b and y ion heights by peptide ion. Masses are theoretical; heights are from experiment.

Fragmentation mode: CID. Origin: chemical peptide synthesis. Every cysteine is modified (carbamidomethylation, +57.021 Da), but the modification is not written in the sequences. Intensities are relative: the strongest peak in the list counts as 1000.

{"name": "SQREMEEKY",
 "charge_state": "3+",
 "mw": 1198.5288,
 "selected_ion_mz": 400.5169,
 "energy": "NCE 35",
 "Mz": [492.726,568.261,509.735,439.219,381.166,501.242,316.645,556.756,182.081,216.098,372.199,350.155,251.124,310.176,632.282,699.302,284.634,890.367],
 "ab": [1000,375,312,229,208,208,188,167,146,146,125,83,62,62,62,62,42,42],
 "annotation": ["y7++","y4+","b8++","y3+","b6++","b4+","b5++","y8++","y1+","b2+","b3+","y5++","b4++","y2+","b5+","y5+","y4++","b7+"]}

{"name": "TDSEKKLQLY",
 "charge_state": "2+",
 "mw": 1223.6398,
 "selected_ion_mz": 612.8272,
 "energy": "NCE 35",
 "Mz": [504.790,522.290,792.498,930.489,217.082,295.165,664.403,562.303,802.430,396.753,1008.572,433.157,423.224,689.346,921.540,182.081,304.114,465.748,561.251,401.719,1043.573,461.274,536.308],
 "ab": [1000,220,170,160,130,110,110,100,100,70,70,50,40,40,40,30,30,30,30,20,20,10,10],
 "annotation": ["y8++","b9++","y6+","b8+","b2+","y2+","y5+","y9++","b7+","y6++","y8+","b4+","y3+","b6+","y7+","y1+","b3+","b8++","b5+","b7++","b9+","y7++","y4+"]}

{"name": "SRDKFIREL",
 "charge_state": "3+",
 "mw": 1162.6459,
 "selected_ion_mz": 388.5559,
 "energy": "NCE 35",
 "Mz": [530.330,487.262,339.203,417.246,317.669,359.167,677.398,403.250,244.140,516.783,374.211,261.145,452.262,460.764,634.331,132.102,209.126,265.668],
 "ab": [1000,849,830,660,642,377,283,245,189,189,170,76,76,57,38,19,19,19],
 "annotation": ["y4+","b4+","y5++","y3+","b5++","b3+","y5+","y6++","b2+","b8++","b6++","y2+","b7++","y7++","b5+","y1+","y3++","y4++"]}

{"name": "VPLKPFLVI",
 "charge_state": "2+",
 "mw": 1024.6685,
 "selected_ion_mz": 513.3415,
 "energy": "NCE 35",
 "Mz": [447.794,463.807,795.513,894.581,398.260,829.555,231.170,438.307,197.128,588.376,716.471,310.213,682.429,926.607],
 "ab": [1000,570,320,260,150,80,70,60,30,30,30,20,20,20],
 "annotation": ["b8++","y8++","b7+","b8+","b7++","y7+","y2+","b4+","b2+","y5+","y6+","b3+","b6+","y8+"]}

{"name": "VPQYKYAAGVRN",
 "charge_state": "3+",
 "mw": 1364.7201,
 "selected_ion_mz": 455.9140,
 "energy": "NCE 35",
 "Mz": [633.833,445.252,585.307,516.289,425.727,390.208,521.277,587.326,616.345,197.128,258.648,388.230,617.341],
 "ab": [1000,667,667,500,417,333,333,167,167,83,83,83,83],
 "annotation": ["y11++","y4+","y10++","y5+","b7++","b6++","y9++","y6+","b5+","b2+","y5++","y3+","b11++"]}

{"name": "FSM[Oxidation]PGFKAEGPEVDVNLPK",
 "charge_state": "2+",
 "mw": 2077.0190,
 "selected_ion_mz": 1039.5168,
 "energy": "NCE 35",
 "Mz": [848.949,1067.573,1267.653,1011.460,1508.673,1834.868,570.361,1196.616,1068.482,917.938,1010.552,1395.748,685.388,882.418,1696.891,471.293,784.456,913.499,922.467,1393.646,1542.816,1607.741,683.286,811.381,1294.577,1721.784],
 "ab": [1000,480,480,360,320,320,280,240,200,160,160,160,120,120,120,80,80,80,80,80,80,80,40,40,40,40],
 "annotation": ["y16++","y10+","y12+","b9+","b14+","b17+","y5+","y11+","b10+","b17++","y9+","y13+","y6+","b8+","y16+","y4+","y7+","y8+","y17++","b13+","y14+","b15+","b6+","b7+","b12+","b16+"]}

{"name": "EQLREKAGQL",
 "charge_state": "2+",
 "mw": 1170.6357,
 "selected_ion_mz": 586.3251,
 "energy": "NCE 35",
 "Mz": [520.778,521.804,784.431,855.468,656.336,912.490,914.542,516.314,527.294,801.458,323.182,456.749,457.775,258.108,388.219,428.238,317.182,645.357,260.160,371.193,1040.548],
 "ab": [1000,627,510,314,235,196,196,157,157,157,137,137,137,98,78,78,59,59,39,39,39],
 "annotation": ["b9++","y9++","b6+","b7+","b5+","b8+","y8+","y5+","b4+","y7+","y6++","b8++","y8++","b2+","y4+","b7++","y3+","y6+","y2+","b3+","b9+"]}

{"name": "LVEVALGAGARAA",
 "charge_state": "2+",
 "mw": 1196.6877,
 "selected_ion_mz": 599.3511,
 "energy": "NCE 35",
 "Mz": [519.309,554.827,573.310,445.252,625.392,753.451,985.543,1037.610,516.289,686.394,512.308,881.509,682.413,810.472,317.193,493.275,757.432,388.230,542.809,856.500,213.160,441.271,342.202,428.754],
 "ab": [1000,1000,380,220,210,200,200,170,120,120,100,100,80,80,70,70,70,60,60,60,50,50,40,20],
 "annotation": ["b11++","b12++","y7+","y5+","b6+","b8+","y11+","b11+","y6+","y8+","b5+","b10+","b7+","b9+","y3+","y11++","y9+","y4+","y12++","y10+","b2+","b4+","b3+","y10++"]}